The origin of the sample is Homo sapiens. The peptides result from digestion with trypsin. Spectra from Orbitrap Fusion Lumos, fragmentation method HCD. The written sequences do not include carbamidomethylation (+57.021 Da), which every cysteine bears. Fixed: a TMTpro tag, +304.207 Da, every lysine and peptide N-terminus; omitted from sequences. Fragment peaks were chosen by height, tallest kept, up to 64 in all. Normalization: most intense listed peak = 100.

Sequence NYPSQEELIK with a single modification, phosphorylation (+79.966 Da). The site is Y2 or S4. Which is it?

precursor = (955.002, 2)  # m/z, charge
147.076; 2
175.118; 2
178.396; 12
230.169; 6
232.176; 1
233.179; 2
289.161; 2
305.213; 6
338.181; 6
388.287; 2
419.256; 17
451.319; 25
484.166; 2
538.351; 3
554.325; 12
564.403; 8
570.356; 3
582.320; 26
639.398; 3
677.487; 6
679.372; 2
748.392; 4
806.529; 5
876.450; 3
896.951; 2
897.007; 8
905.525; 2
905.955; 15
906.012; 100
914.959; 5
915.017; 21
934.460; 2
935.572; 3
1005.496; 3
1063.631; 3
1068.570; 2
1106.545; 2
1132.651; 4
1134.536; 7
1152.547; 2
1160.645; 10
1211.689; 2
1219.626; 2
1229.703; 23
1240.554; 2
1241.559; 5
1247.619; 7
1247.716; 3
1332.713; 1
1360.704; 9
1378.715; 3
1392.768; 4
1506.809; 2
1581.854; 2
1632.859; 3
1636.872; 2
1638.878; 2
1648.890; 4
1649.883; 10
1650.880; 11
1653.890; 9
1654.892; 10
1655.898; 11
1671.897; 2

When tested against b2 at 582.320 and b3 at 679.372, the placement at S4 holds and the placement at Y2 does not. site: S4 | peptide: NYPS[Phospho]QEELIK.

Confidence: very strong, 99%
Assigned peaks:
precursor-H3PO4(2+)	906.012
b2	582.320
y1	451.319
y8-H3PO4	1229.703
b1	419.256
a2	554.325
b9-H3PO4	1360.704
y2	564.403
b8-H3PO4	1247.619
b7-H3PO4	1134.536
y3	677.487
whole tag	305.213
y4	806.529
y7-H3PO4	1132.651
y9-H3PO4	1392.768
b4-H3PO4	748.392
y5	935.572
b6-H3PO4	1005.496
b5-H3PO4	876.450
y6	1063.631
b3	679.372